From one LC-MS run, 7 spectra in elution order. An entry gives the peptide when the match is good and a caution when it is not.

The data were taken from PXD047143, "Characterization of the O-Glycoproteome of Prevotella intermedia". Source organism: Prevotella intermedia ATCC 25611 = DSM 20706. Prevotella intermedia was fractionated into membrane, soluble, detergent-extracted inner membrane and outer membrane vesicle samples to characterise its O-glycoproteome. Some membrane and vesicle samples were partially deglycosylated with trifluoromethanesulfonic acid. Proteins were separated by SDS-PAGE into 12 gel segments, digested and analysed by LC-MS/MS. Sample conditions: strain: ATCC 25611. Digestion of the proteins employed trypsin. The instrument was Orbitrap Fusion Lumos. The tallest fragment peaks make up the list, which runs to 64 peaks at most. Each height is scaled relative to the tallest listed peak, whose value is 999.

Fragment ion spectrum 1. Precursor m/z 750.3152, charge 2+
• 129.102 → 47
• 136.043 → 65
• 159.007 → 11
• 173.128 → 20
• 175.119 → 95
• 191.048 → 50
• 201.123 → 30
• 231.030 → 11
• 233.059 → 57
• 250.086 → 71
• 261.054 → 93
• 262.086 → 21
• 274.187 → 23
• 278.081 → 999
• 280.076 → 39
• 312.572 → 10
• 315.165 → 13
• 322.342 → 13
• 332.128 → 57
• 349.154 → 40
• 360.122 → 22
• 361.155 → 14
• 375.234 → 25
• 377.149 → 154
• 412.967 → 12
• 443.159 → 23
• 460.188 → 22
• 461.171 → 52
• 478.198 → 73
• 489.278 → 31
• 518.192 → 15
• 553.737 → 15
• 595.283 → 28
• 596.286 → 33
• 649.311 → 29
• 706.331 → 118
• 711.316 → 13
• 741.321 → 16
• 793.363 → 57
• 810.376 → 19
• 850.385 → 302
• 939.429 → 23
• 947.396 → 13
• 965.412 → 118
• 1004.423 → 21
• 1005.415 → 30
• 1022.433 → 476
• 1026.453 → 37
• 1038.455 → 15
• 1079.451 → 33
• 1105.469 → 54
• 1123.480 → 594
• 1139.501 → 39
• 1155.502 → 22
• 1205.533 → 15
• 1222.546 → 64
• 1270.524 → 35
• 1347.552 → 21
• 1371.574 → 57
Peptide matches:
1. M[Dioxidation]NVTGDGSGC[Carbamidomethyl]NTVR (prob. 0.85)
Ions assigned: 136.043 a1 | 173.128 int(VT-CO) | 175.119 y1 | 201.123 int(VT) | 250.086 a2 | 261.054 b2-NH3 | 274.187 y2 | 278.081 b2 | 315.165 int(NVT) | 349.154 a3 | 360.122 b3-NH3 | 375.234 y3 | 377.149 b3 | 460.188 b4-H2O | 461.171 b4-NH3 | 478.198 b4 | 489.278 y4 | 518.192 b5-NH3 | 649.311 y5 | 706.331 y6 | 793.363 y7 | 850.385 y8 | 947.396 y9-H2O | 965.412 y9 | 1004.423 y10-H2O | 1005.415 y10-NH3 | 1022.433 y10 | 1105.469 y11-H2O | 1123.480 y11 | 1205.533 y12-NH3 | 1222.546 y12

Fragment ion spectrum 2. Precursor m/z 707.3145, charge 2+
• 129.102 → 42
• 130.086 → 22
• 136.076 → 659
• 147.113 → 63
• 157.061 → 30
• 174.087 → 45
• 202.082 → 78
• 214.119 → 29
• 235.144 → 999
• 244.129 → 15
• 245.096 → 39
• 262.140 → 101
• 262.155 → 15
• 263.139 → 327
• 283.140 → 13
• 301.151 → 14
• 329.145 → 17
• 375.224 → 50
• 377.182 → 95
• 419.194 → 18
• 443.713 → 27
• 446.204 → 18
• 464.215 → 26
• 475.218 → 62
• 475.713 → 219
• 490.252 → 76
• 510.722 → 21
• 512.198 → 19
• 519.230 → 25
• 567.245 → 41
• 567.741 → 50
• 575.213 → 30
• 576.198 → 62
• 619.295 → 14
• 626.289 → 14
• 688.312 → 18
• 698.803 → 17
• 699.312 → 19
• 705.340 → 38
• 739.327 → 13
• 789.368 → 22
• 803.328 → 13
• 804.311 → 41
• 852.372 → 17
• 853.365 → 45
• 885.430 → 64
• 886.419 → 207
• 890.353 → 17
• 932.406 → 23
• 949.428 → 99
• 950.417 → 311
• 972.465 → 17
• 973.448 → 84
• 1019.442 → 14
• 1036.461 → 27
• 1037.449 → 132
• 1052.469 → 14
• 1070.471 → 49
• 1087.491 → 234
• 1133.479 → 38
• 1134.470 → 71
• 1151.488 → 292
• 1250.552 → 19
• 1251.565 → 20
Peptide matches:
1. YVNSPM[Oxidation]SQ[Deamidated]DIDK (prob. 0.98)
Ions assigned: 129.102 y1-H2O | 130.086 y1-NH3 | 136.076 imm(Y) | 147.113 y1 | 174.087 int(NS-CO) | 202.082 int(NS) | 214.119 int(VN) | 235.144 a2 | 244.129 y2-H2O | 245.096 int(PM[Oxidation]) | 262.140 y2 | 263.139 b2 | 283.140 int(VNS-H2O) | 301.151 int(VNS) | 375.224 y3 | 377.182 b3 | 443.713 y8-CH4SO^2 | 446.204 b4-H2O | 464.215 b4 | 475.713 y8^2 | 490.252 y4 | 519.230 y9^2 | 567.245 y10-H2O^2 | 567.741 y10-NH3^2 | 576.198 int(PM[Oxidation]SQ[Deamidated]D) | 619.295 y5 | 688.312 y6-H2O | 698.803 prec-NH3^2 | 789.368 y7-CH4SO | 853.365 y7 | 886.419 y8-CH4SO | 932.406 y8-H2O | 950.417 y8 | 973.448 y9-CH4SO | 1019.442 y9-H2O | 1037.449 y9 | 1087.491 y10-CH4SO | 1133.479 y10-H2O | 1134.470 b10-H2O | 1151.488 y10 | 1250.552 y11 | 1251.565 y11 13C

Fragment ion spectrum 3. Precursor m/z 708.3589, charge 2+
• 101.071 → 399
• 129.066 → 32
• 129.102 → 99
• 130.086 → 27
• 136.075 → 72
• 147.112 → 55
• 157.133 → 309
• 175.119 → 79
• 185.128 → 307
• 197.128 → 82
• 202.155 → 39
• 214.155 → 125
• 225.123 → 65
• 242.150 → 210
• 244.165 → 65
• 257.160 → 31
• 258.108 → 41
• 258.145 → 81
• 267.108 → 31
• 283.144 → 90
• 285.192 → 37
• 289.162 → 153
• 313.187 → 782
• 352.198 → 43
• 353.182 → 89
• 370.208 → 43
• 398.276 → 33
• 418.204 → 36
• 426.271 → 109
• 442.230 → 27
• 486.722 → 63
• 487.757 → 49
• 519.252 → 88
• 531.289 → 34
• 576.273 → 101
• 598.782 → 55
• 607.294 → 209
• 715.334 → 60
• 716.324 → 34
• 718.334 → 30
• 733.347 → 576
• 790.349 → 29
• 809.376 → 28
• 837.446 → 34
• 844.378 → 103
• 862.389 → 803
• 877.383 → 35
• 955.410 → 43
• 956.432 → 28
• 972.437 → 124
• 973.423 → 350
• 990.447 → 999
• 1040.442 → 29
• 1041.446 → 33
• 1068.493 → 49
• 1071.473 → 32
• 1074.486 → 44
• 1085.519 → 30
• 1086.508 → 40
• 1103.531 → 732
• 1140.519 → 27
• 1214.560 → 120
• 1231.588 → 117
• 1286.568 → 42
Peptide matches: none found

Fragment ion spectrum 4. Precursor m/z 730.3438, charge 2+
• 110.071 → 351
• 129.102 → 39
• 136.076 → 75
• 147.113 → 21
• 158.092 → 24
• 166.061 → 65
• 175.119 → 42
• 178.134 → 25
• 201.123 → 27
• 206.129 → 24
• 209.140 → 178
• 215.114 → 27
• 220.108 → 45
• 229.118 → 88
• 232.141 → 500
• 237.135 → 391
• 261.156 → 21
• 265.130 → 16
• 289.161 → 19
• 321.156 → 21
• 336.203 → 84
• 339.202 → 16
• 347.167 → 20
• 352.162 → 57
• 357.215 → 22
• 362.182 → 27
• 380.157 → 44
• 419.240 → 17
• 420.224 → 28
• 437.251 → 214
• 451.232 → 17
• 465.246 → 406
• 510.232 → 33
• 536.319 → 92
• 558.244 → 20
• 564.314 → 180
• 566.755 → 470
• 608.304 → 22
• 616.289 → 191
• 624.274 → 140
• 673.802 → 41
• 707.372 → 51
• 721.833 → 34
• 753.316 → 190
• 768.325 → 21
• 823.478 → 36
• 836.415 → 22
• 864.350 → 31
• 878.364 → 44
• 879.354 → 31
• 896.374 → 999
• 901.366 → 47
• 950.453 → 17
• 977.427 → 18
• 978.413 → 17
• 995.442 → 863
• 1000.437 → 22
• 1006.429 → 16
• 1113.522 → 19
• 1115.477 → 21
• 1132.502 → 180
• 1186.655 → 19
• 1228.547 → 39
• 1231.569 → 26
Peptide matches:
1. LDVHVE[Methyl]ENYDGR (prob. 0.90)
Ions assigned: 110.071 imm(H) | 136.076 imm(Y) | 158.092 y1-NH3 | 175.119 y1 | 201.123 a2 | 209.140 int(VH-CO) | 215.114 y2-NH3 | 229.118 b2 | 232.141 y2 | 237.135 int(VH) | 336.203 int(VHV) | 347.167 y3 | 352.162 int(DVH) | 437.251 a4 | 451.232 int(DVHV) | 465.246 b4 | 510.232 y4 | 536.319 a5 | 558.244 y9-NH3^2 | 564.314 b5 | 566.755 y9^2 | 616.289 y10^2 | 624.274 y5 | 673.802 y11^2 | 707.372 b6 | 721.833 prec-NH3^2 | 753.316 y6 | 836.415 b7 | 878.364 y7-H2O | 879.354 y7-NH3 | 896.374 y7 | 950.453 b8 | 977.427 y8-H2O | 978.413 y8-NH3 | 995.442 y8 | 1113.522 b9 | 1115.477 y9-NH3 | 1132.502 y9 | 1228.547 b10 | 1231.569 y10

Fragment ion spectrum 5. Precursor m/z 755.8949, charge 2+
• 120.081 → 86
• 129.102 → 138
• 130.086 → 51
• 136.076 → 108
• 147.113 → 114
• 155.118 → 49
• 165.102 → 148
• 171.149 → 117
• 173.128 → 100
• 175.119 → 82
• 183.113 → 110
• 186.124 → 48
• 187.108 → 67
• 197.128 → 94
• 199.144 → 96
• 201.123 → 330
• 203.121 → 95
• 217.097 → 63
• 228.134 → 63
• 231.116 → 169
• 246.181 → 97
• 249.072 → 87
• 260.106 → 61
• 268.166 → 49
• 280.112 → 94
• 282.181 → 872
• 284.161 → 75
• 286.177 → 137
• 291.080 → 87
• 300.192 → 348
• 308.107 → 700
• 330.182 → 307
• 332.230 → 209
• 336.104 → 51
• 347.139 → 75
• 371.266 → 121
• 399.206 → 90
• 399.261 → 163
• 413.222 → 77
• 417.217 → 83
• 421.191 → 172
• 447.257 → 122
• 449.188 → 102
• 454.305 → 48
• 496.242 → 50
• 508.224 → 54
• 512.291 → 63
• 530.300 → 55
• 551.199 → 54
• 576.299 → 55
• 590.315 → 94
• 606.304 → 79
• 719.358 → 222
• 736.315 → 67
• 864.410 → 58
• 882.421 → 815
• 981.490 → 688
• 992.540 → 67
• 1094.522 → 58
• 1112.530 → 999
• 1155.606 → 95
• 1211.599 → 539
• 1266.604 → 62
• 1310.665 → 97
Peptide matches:
1. LSVVMVYEE[Methyl]DGKK (prob. 0.45)
2. LSVVMVYE[Methyl]EDGKK (prob. 0.45)
The site of the modification is ambiguous.
Ions assigned for the first candidate: 129.102 y1-H2O | 130.086 y1-NH3 | 136.076 imm(Y) | 147.113 y1 | 171.149 int(VV-CO) | 173.128 a2 | 183.113 b2-H2O | 186.124 int(GK) | 187.108 int(SV) | 199.144 int(VV) | 201.123 b2 | 203.121 int(VM-CO) | 231.116 int(VM) | 268.166 int(SVV-H2O) | 282.181 b3-H2O | 286.177 int(SVV) | 300.192 b3 | 330.182 int(VVM) | 332.230 y3 | 371.266 a4 | 399.261 b4 | 417.217 int(SVVM) | 447.257 y4 | 512.291 b5-H2O | 530.300 b5 | 551.199 int(YEE[Methyl]D) | 590.315 y5 | 606.304 y10^2 | 719.358 y6 | 864.410 y7-H2O | 882.421 y7 | 981.490 y8 | 1094.522 y9-H2O | 1112.530 y9 | 1211.599 y10 | 1310.665 y11

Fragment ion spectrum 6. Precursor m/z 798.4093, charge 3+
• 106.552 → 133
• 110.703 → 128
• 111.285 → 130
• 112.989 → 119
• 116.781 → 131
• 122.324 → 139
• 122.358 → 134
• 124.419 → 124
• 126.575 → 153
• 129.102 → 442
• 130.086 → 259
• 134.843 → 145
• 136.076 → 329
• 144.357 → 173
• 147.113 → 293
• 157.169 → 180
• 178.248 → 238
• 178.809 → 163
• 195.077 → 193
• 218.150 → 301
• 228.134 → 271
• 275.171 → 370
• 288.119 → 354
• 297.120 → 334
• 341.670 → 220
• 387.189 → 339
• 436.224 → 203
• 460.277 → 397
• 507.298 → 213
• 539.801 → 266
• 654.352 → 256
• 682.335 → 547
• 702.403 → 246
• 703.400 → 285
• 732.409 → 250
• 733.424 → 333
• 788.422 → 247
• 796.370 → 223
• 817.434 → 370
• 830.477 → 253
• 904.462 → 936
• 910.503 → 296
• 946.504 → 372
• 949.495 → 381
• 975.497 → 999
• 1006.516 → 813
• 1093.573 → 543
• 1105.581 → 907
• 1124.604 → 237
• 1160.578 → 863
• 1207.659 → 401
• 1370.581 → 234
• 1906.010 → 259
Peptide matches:
1. VM[Oxidation]IH[Carbamidomethyl]QPLGGVQGQASDIEIEAK (prob. 0.65)
2. [Carbamidomethyl]-VM[Oxidation]IHQPLGGVQGQASDIEIEAK (prob. 0.05)
The site of the modification is ambiguous.
Ions assigned for the first candidate: 129.102 y1-H2O | 130.086 y1-NH3 | 147.113 y1 | 218.150 y2 | 228.134 int(VQ) | 341.670 b5^2 | 387.189 int(ASDI) | 460.277 y4 | 682.335 b5 | 702.403 y6 | 817.434 y7 | 904.462 y8 | 949.495 b8 | 975.497 y9 | 1006.516 b9 | 1105.581 b10 | 1160.578 y11

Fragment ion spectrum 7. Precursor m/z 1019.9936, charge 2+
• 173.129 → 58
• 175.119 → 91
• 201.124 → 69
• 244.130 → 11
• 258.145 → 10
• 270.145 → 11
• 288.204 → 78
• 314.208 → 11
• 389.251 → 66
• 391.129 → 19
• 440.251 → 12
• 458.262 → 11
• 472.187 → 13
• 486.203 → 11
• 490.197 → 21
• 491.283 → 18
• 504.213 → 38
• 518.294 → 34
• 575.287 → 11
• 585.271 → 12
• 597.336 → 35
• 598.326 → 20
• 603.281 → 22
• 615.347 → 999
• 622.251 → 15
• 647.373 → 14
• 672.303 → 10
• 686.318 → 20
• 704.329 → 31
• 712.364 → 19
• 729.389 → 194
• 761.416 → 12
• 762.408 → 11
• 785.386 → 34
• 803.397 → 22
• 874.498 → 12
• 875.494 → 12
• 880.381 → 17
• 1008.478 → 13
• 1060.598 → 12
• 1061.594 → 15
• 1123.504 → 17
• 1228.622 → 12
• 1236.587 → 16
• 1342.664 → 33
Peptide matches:
1. TVIGSMDVIDKC[Trioxidation]NPETLR (prob. 0.90)
Ions assigned: 173.129 a2 | 175.119 y1 | 201.124 b2 | 244.130 int(DK) | 258.145 int(IGS) | 288.204 y2 | 314.208 b3 | 389.251 y3 | 391.129 int(GSMD) | 440.251 b5-H2O | 458.262 b5 | 518.294 y4 | 597.336 y5-H2O | 598.326 y5-NH3 | 615.347 y5 | 686.318 b7-H2O | 704.329 b7 | 712.364 y6-NH3 | 729.389 y6 | 785.386 b8-H2O | 803.397 b8 | 880.381 y7 | 1008.478 y8 | 1123.504 y9 | 1236.587 y10